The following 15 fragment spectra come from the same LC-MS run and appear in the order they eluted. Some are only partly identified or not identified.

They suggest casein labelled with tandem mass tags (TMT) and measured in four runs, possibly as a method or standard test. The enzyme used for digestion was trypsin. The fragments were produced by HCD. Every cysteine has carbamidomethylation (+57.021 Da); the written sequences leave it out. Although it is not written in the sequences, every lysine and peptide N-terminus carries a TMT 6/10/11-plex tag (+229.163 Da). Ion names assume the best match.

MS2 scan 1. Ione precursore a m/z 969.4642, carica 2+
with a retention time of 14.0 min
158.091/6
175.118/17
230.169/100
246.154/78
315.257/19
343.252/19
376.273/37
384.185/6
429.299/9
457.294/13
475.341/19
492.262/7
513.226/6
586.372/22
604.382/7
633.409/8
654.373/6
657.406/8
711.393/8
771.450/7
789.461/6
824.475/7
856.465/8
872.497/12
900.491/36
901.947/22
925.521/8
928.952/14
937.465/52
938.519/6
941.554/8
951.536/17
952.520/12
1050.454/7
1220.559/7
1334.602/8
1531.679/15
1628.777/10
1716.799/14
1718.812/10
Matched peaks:
  175.118 y1
  246.154 y2
  1050.454 y10
  1220.559 y12
  1334.602 y13
  343.252 b1
  457.294 b2
  158.091 y1-NH3
  1531.679 y15-CH4SO
  654.373 b4-CH4SO
  711.393 b5-CH4SO
  824.475 b6-CH4SO
  938.519 b7-CH4SO
  1628.777 b14-CH4SO
  315.257 a1
  429.299 a2
  937.465 precursor-CH4SO++
  230.169 tag ion
Sequence: INM[Oxidation]NGINNSSGMVDAR
Est. probability: 90%
Bonds covered: 7 of 15

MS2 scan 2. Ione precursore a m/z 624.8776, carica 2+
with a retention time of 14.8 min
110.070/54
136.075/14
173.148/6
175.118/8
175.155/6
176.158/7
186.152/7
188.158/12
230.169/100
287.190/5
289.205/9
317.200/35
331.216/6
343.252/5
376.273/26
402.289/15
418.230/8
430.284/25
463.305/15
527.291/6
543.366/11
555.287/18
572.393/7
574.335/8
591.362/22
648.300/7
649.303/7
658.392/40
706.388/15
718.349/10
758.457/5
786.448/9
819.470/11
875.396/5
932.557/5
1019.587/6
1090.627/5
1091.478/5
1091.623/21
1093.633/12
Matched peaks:
  376.273 y1
  463.305 y2
  591.362 y3
  706.388 y4
  819.470 y5
  932.557 y6
  317.200 b1
  430.284 b2
  543.366 b3
  658.392 b4
  786.448 b5
  574.335 y3-NH3
  289.205 a1
  402.289 a2
  758.457 a5
  230.169 tag ion
Sequence: SILDQSK
Est. probability: 99%
Bonds covered: 6 of 6

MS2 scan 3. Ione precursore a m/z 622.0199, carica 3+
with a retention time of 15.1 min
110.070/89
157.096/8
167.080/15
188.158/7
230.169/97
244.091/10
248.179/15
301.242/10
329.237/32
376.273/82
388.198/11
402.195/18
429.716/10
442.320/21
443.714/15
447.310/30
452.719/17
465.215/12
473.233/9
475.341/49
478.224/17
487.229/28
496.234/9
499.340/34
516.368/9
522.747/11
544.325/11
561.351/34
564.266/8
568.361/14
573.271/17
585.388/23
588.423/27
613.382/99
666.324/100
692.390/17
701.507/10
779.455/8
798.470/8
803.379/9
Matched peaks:
  376.273 y1
  475.341 y2
  588.423 y3
  701.507 y4
  666.324 b4
  803.379 b5
  402.195 b5++
  452.719 b6++
  496.234 b7++
  443.714 b6-H2O++
  487.229 b7-H2O++
  522.747 b8-H2O++
  573.271 b9-H2O++
  110.070 immonium H
  230.169 tag ion
Sequence: YGTDHTSATLIVK
Est. probability: 99%
Bonds covered: 8 of 12

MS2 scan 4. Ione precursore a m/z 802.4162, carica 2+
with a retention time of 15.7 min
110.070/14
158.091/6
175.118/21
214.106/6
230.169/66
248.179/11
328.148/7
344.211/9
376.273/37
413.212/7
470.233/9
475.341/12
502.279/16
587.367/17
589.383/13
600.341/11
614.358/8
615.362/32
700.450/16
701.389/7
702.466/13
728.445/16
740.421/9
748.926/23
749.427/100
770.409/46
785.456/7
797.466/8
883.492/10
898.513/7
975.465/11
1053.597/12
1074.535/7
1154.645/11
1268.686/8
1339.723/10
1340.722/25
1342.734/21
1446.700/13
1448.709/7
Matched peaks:
  175.118 y1
  975.465 b7
  1074.535 b8
  158.091 y1-NH3
  230.169 tag ion
Sequence: TENGGWTVIQNR
Est. probability: 90%
Bonds covered: 3 of 11

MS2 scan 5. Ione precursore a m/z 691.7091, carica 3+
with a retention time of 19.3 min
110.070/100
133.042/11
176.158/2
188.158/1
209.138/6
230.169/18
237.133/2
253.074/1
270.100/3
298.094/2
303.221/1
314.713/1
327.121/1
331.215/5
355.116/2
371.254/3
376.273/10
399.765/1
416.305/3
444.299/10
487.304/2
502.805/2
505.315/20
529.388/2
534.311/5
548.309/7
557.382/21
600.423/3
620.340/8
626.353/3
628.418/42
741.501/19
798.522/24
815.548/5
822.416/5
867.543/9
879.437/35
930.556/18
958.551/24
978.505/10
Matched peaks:
  376.273 y1
  505.315 y2
  620.340 y3
  822.416 y5
  879.437 y6
  978.505 y7
  331.215 b1
  444.299 b2
  557.382 b3
  628.418 b4
  741.501 b5
  798.522 b6
  958.551 b7
  548.309 b8++
  626.353 b10++
  487.304 y2-H2O
  303.221 a1
  416.305 a2
  529.388 a3
  600.423 a4
  930.556 a7
  209.138 internal HV-CO
  237.133 internal HV
  270.100 internal CH-CO
  298.094 internal CH
  355.116 internal GCH
  110.070 immonium H
  133.042 immonium C(cam)
  230.169 tag ion
Sequence: TLLALGCHVGMADEK
Est. probability: 99%
Bonds covered: 13 of 14

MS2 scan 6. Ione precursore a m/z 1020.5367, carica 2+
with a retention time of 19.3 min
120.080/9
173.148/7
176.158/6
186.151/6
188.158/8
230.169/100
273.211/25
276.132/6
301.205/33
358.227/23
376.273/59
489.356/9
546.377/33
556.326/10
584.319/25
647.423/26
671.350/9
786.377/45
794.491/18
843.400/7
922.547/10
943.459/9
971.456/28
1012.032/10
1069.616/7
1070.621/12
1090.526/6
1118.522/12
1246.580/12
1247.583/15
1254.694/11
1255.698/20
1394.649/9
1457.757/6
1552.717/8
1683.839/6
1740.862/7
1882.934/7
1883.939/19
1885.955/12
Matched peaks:
  376.273 y1
  489.356 y2
  546.377 y3
  647.423 y4
  794.491 y5
  922.547 y6
  1069.616 y7
  1254.694 y9
  301.205 b1
  358.227 b2
  584.319 b4
  671.350 b5
  786.377 b6
  843.400 b7
  971.456 b8
  1118.522 b9
  1246.580 b10
  273.211 a1
  556.326 a4
  943.459 a8
  1090.526 a9
  1012.032 precursor-NH3++
  276.132 internal QF
  120.080 immonium F
  230.169 tag ion
  1247.583 b10 M+1
Sequence: AGPESDGQFQFTGIK
Est. probability: 99%
Bonds covered: 13 of 14

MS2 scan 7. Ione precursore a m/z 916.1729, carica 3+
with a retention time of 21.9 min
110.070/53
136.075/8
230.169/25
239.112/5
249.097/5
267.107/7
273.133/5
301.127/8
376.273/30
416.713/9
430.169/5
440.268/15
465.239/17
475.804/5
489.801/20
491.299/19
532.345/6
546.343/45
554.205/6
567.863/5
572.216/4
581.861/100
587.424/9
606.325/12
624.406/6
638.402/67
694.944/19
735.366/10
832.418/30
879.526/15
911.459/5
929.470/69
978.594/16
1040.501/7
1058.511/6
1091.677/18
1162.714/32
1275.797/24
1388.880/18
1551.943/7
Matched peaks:
  376.273 y1
  491.299 y2
  606.325 y3
  735.366 y4
  832.418 y5
  416.713 y5++
  929.470 y6
  465.239 y6++
  1058.511 y7
  587.424 b1
  879.526 b3
  440.268 b3++
  978.594 b4
  489.801 b4++
  1091.677 b5
  546.343 b5++
  1162.714 b6
  581.861 b6++
  1275.797 b7
  638.402 b7++
  1388.880 b8
  694.944 b8++
  1551.943 b9
  911.459 y6-H2O
  1040.501 y7-H2O
  239.112 internal HE-CO
  249.097 internal HE-H2O
  267.107 internal HE
  273.133 internal YH-CO
  301.127 internal YH
  430.169 internal YHE
  554.205 internal PPEDD
  110.070 immonium H
  136.075 immonium Y
  230.169 tag ion
Sequence: KYEVLALLYHEPPEDDK
Est. probability: 99%
Bonds covered: 15 of 16

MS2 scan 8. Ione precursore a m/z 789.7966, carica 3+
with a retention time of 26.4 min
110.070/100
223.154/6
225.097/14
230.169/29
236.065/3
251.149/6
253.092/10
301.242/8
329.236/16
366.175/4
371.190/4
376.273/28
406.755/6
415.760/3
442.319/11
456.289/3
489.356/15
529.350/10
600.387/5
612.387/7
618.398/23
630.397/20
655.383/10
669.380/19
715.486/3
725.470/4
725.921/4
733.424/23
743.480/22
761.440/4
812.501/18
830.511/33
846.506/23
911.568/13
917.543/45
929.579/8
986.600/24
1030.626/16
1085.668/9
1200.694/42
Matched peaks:
  376.273 y1
  489.356 y2
  618.398 y3
  733.424 y4
  846.506 y5
  917.543 y6
  1030.626 y7
  329.236 b1
  442.319 b2
  529.350 b3
  630.397 b4
  743.480 b5
  830.511 b6
  929.579 b7
  986.600 b8
  1085.668 b9
  1200.694 b10
  669.380 b11++
  725.921 b12++
  761.440 b13++
  600.387 y3-H2O
  612.387 b4-H2O
  725.470 b5-H2O
  812.501 b6-H2O
  911.568 b7-H2O
  301.242 a1
  715.486 a5
  223.154 internal HL-CO
  225.097 internal DH-CO
  251.149 internal HL
  253.092 internal DH
  366.175 internal DHL
  371.190 internal VGVD
  110.070 immonium H
  230.169 tag ion
Sequence: VISTLSVGVDHLALDEIK
Est. probability: 99%
Bonds covered: 17 of 17

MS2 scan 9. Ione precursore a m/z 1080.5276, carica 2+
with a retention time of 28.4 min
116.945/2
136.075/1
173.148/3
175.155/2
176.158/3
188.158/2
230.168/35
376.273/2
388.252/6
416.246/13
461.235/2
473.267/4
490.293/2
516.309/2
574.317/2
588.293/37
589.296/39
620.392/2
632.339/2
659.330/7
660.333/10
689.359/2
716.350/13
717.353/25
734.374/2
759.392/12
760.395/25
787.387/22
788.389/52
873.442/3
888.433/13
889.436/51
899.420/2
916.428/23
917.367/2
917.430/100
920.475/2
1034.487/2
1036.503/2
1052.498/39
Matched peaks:
  920.475 y8
  461.235 b2
  574.317 b3
  136.075 immonium Y
  230.168 tag ion
Sequence: ACLISMGYDLGEVEFAR
Est. probability: 60%
Other possibilities: WGCHTHLYSQNSRQR via the M+1 peak, 10%
More than one peptide fits the precursor and some of the fragments.

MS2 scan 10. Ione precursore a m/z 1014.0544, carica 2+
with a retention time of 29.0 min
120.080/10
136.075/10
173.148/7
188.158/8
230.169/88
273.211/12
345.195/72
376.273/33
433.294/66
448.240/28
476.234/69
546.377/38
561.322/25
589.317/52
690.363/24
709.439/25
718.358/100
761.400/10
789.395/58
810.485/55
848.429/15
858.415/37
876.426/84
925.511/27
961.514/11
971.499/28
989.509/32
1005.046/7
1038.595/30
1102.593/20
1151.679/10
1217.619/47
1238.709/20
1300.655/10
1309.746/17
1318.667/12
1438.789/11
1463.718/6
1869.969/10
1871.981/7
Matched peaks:
  376.273 y1
  433.294 y2
  546.377 y3
  709.439 y4
  810.485 y5
  925.511 y6
  1038.595 y7
  1151.679 y8
  1238.709 y9
  1309.746 y10
  1438.789 y11
  345.195 b1
  476.234 b2
  589.317 b3
  718.358 b4
  789.395 b5
  876.426 b6
  989.509 b7
  1102.593 b8
  1217.619 b9
  1318.667 b10
  858.415 b6-H2O
  971.499 b7-H2O
  1300.655 b10-H2O
  1463.718 b11-H2O
  448.240 a2
  561.322 a3
  690.363 a4
  761.400 a5
  848.429 a6
  961.514 a7
  1005.046 precursor-H2O++
  136.075 immonium Y
  230.169 tag ion
Sequence: DMLEASILDTYLGK
Est. probability: 99%
Bonds covered: 13 of 13

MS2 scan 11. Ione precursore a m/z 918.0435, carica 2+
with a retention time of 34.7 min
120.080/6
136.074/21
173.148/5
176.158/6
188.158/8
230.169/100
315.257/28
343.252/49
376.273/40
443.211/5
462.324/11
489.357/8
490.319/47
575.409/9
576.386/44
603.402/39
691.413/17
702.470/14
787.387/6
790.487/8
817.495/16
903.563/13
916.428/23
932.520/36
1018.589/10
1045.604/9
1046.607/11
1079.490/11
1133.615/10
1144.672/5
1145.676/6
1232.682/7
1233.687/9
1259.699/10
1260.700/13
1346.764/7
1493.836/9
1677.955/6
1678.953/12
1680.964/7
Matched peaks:
  376.273 y1
  489.357 y2
  576.386 y3
  691.413 y4
  790.487 y5
  903.563 y6
  1018.589 y7
  1133.615 y8
  1232.682 y9
  343.252 b1
  490.319 b2
  603.402 b3
  702.470 b4
  817.495 b5
  932.520 b6
  1045.604 b7
  1144.672 b8
  1259.699 b9
  315.257 a1
  462.324 a2
  575.409 a3
  443.211 internal LVDD
  120.080 immonium F
  230.169 tag ion
  1046.607 b7 M+1
  1145.676 b8 M+1
  1233.687 y9 M+1
  1260.700 b9 M+1
Sequence: LFLVDDLVDSLK
Est. probability: 99%
Bonds covered: 11 of 11

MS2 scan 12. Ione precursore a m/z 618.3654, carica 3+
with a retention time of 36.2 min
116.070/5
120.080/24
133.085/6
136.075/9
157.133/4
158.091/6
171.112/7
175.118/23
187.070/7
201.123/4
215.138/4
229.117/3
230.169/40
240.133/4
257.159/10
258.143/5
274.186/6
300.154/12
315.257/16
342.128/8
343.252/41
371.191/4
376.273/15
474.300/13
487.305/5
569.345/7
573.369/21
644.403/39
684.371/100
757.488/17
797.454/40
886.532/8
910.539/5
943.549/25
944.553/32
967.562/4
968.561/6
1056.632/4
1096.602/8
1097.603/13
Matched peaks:
  175.118 y1
  274.186 y2
  474.300 y4
  573.369 y5
  644.403 y6
  757.488 y7
  886.532 y8
  943.549 y9
  1056.632 y10
  343.252 b1
  569.345 b3
  684.371 b4
  797.454 b5
  910.539 b6
  967.562 b7
  1096.602 b8
  158.091 y1-NH3
  257.159 y2-NH3
  315.257 a1
  171.112 internal LG
  187.070 internal GE
  201.123 internal SI
  229.117 internal DI
  240.133 internal AVS-H2O
  258.143 internal AVS
  300.154 internal LGE
  342.128 internal PED
  371.191 internal GEIA
  230.169 tag ion
Sequence: IPEDILGEIAVSIVR
Est. probability: 99%
Bonds covered: 12 of 14

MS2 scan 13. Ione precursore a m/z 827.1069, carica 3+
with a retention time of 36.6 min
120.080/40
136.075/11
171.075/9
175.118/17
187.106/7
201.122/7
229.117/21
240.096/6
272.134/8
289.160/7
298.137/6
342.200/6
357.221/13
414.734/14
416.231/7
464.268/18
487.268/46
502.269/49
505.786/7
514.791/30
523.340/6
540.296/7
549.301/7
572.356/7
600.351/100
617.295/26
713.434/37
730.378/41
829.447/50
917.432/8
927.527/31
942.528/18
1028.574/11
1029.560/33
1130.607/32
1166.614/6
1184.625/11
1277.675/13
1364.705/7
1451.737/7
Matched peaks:
  175.118 y1
  289.160 y2
  502.269 y4
  617.295 y5
  730.378 y6
  829.447 y7
  942.528 y8
  1029.560 y9
  1130.607 y10
  1277.675 y11
  1364.705 y12
  1451.737 y13
  416.231 b2
  487.268 b3
  600.351 b4
  713.434 b5
  927.527 b7
  1028.574 b8
  272.134 y2-NH3
  1184.625 b10-H2O
  572.356 a4
  201.122 internal VT
  229.117 internal ID
  342.200 internal IID
  120.080 immonium F
Sequence: DAAIIDVTSSFTSLVLDNVNR
Est. probability: 99%
Bonds covered: 17 of 20

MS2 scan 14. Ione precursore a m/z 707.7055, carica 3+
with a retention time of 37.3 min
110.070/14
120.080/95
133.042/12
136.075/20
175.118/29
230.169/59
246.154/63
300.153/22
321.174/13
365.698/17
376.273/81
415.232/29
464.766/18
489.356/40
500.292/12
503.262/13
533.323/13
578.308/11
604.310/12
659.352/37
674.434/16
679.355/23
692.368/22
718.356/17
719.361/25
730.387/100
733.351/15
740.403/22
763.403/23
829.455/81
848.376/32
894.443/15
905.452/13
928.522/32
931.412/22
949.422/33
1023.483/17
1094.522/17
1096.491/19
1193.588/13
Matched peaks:
  175.118 y1
  246.154 y2
  692.368 y6
  763.403 y7
  894.443 y8
  1023.483 y9
  1094.522 y10
  1193.588 y11
  659.352 b5
  730.387 b6
  829.455 b7
  928.522 b8
  604.310 y5-NH3
  300.153 internal VAE
  120.080 immonium F
  230.169 tag ion
Sequence: DGVSAAVVVAEMAAFLDAR
Est. probability: 99%
Bonds covered: 11 of 18

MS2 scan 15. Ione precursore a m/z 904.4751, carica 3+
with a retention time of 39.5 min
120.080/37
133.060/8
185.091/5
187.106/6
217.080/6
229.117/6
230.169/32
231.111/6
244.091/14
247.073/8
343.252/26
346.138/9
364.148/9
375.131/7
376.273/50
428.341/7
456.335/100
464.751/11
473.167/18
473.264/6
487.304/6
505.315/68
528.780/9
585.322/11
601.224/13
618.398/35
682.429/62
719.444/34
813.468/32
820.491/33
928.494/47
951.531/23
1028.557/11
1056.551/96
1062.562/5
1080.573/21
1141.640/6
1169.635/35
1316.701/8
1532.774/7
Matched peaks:
  376.273 y1
  505.315 y2
  618.398 y3
  719.444 y4
  820.491 y5
  951.531 y6
  1080.573 y7
  343.252 b1
  456.335 b2
  682.429 b4
  813.468 b5
  928.494 b6
  1056.551 b7
  1169.635 b8
  1316.701 b9
  1532.774 b11
  487.304 y2-H2O
  1062.562 y7-H2O
  428.341 a2
  1028.557 a7
  1141.640 a8
  217.080 internal TD
  229.117 internal VE
  244.091 internal DQ
  247.073 internal MD
  346.138 internal FTD-H2O
  364.148 internal FTD
  375.131 internal MDQ
  473.167 internal PEMD
  601.224 internal PEMDQ
  120.080 immonium F
  230.169 tag ion
Sequence: LIPEMDQIFTDVEMTTLEK
Est. probability: 99%
Bonds covered: 16 of 18